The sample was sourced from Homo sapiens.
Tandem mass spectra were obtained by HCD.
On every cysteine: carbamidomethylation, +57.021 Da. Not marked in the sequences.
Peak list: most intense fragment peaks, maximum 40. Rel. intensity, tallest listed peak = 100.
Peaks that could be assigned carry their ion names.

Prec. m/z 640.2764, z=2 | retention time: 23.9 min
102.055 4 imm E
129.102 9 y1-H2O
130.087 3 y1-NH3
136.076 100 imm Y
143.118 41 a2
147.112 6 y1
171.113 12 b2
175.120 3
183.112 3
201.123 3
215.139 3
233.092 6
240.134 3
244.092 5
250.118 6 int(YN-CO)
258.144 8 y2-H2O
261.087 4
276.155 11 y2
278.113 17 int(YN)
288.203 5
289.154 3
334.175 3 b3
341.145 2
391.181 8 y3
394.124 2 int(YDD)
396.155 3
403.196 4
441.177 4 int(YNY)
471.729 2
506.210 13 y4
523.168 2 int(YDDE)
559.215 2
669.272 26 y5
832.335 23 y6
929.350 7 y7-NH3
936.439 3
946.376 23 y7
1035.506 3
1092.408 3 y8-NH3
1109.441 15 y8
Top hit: GLYNYYDDEK
Reliability: almost certain
Next best: none in contention
Modifications: none; Precursor error: -1.7 ppm; Explained intensity: 86%; Bond coverage: 8 of 9; From protein: Serpin H1 (SERPINH1, P50454); Order taken from the database: G1-L2